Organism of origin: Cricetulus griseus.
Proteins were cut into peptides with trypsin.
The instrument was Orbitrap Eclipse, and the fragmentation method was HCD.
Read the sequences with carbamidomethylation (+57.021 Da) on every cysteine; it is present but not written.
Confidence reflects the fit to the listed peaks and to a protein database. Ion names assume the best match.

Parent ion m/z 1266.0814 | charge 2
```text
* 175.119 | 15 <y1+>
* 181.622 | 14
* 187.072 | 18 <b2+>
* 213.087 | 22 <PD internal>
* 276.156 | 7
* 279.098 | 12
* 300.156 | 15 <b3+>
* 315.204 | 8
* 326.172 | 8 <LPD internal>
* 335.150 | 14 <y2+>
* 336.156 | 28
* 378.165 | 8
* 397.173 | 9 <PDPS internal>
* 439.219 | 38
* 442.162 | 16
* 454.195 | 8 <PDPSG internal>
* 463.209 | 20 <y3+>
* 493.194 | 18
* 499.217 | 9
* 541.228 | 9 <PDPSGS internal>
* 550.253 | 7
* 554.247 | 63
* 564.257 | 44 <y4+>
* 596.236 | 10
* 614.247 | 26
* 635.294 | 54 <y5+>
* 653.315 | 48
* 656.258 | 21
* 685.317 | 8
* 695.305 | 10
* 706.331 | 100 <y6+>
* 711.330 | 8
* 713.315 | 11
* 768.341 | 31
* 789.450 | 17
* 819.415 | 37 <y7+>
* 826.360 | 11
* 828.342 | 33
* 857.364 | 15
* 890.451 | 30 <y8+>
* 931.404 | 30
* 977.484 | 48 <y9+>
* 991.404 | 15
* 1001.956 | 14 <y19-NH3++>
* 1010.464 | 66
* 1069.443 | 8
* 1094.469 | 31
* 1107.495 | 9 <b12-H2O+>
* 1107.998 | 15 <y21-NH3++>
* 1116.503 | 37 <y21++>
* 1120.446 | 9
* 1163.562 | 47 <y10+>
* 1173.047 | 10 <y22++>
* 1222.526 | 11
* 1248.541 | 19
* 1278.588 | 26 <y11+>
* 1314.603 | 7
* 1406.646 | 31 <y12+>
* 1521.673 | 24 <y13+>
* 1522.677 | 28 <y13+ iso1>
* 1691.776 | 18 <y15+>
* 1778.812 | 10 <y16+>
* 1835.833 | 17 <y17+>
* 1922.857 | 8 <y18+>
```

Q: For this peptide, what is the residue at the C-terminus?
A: That is arginine (R).

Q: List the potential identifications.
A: GELPDPSGSGLDQDWSAIAATQCR, probability 0.99

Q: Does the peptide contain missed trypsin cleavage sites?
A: None present.

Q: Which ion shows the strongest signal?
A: The identity of the m/z 706.331 peak is y6+: the last 6 residues (AATQCR), charge 1+.